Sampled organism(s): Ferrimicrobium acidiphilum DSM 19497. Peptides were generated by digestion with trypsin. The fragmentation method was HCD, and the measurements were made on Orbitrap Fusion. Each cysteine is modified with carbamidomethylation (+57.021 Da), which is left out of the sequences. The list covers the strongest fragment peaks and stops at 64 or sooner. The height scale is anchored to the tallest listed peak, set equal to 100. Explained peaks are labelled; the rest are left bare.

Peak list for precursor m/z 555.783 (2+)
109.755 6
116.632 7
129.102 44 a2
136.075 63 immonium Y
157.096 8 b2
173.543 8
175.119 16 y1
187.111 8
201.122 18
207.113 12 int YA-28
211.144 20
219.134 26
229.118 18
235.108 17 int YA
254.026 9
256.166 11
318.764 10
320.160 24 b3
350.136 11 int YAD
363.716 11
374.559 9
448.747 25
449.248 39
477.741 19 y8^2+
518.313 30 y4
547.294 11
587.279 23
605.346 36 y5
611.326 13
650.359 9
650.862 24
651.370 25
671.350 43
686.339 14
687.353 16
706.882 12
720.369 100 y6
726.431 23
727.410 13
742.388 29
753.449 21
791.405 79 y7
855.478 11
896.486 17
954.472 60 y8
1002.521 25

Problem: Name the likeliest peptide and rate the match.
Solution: GVYADSPFVR (confidence 99%)

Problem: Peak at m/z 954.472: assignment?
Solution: The signal at m/z 954.472 is annotated y8: the last 8 residues (YADSPFVR), charge 1+.